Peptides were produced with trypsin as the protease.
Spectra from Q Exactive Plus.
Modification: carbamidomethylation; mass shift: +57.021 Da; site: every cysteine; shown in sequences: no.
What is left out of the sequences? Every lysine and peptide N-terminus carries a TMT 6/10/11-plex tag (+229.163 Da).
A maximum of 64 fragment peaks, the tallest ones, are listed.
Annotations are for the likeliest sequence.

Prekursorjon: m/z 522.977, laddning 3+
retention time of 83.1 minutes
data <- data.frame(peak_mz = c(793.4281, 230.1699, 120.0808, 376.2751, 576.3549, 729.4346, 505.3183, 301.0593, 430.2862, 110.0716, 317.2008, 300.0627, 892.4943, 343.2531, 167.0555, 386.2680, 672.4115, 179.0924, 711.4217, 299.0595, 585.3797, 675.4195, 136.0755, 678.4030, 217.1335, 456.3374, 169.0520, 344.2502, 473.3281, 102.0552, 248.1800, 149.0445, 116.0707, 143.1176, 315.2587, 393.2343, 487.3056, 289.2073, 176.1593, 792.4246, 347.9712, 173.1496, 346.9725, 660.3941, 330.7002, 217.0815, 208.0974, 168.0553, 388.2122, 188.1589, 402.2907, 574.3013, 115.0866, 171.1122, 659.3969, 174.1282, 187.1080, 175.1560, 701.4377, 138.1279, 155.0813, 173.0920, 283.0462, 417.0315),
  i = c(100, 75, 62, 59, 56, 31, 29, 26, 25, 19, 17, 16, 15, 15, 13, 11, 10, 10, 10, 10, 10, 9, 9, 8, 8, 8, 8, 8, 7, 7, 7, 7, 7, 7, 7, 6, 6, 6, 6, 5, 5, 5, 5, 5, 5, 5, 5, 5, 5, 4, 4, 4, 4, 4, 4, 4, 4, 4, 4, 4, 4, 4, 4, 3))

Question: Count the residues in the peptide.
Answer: It contains 10 residues.

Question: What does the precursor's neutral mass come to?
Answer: 1565.909 Da, the result of (m/z minus 1.00728) times 3.

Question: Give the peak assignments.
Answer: immonium E at 102.0552, immonium F at 120.0808, internal VA-28 at 143.1176, internal VA at 171.1122, internal TD at 217.0815, cleaved tag at 230.1699, a1 at 289.2073, b1 at 317.2008, y1 at 376.2751, a2 at 402.2907, b2 at 430.2862, y2-18 at 487.3056, y2 at 505.3183, y3 at 576.3549, b4-18 at 660.3941, y4 at 675.4195, b4 at 678.4030, b5 at 793.4281, b6 at 892.4943

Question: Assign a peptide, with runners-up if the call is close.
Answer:
1) SLFTDVVAEK (prob. 0.99)

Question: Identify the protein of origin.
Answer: Alpha-2-macroglobulin (A2M, Q7SIH1), residues 72 to 81.